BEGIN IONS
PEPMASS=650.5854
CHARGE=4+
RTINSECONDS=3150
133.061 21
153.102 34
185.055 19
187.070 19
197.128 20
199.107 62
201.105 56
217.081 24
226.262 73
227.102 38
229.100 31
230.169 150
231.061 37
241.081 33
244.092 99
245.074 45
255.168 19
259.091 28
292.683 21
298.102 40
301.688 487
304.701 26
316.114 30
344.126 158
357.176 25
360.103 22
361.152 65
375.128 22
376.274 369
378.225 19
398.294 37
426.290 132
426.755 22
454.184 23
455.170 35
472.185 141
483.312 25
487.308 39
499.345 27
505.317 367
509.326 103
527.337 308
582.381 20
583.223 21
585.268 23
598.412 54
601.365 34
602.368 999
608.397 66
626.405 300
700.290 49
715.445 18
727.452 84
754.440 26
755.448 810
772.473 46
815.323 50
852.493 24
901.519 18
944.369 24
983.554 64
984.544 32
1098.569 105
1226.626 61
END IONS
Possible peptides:
* (tmt)-PVTVEPMDQLDDEEGLPEK(tmt) (0.99)
PTMs: a TMT 6/10/11-plex tag on the N-terminus and a TMT 6/10/11-plex tag on K19
Chemical formula: C107[13C]8H185N23[15N]2O40S
Calculated mass: 2598.3140 Da
Precursor error: -0.6 ppm
Share of listed intensity explained: 89%
Backbone bonds with an ion: 12 of 18
From protein: Non-POU domain-containing octamer-binding protein (NONO, Q15233)
Location: 221-239
Species: Homo sapiens
Measured neutral mass: 2598.312 Da
Labelled peaks: internal EG at 187.070 | internal EP-CO at 199.107 | internal PM-CO at 201.105 | internal DE-CO at 217.081 | internal EP at 227.102 | internal PM at 229.100 | cleaved tag at 230.169 | internal DD at 231.061 | internal EE-H2O at 241.081 | internal DQ at 244.092 | internal DE at 245.074 | internal EE at 259.091 | y3-H2O(2+) at 292.683 | internal EEG-H2O at 298.102 | y3(2+) at 301.688 | internal EEG at 316.114 | internal PMD at 344.126 | internal DQL at 357.176 | internal DDE at 360.103 | y1 at 376.274 | y5-NH3(2+) at 378.225 | a2 at 398.294 | b2 at 426.290 | internal PMDQ at 472.185 | y2-H2O at 487.308 | a3 at 499.345 | y2 at 505.317 | b3-H2O at 509.326 | b3 at 527.337 | internal PMDQL at 585.268 | a4 at 598.412 | y3 at 602.368 | b4-H2O at 608.397 | b4 at 626.405 | internal PMDQLD at 700.290 | a5 at 727.452 | b5 at 755.448 | y5 at 772.473 | b6 at 852.493 | y6 at 901.519 | b8 at 1098.569 | b9 at 1226.626

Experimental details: In terms of species, the sample is from Homo sapiens. Recorded for this sample: strain: SaOS-2; material: osteosarcoma cells; tmt mix: MST4 overexpression and empty vector control, three replicates each. Proteolytic enzyme: trypsin. Acquisition: HCD on Orbitrap Fusion.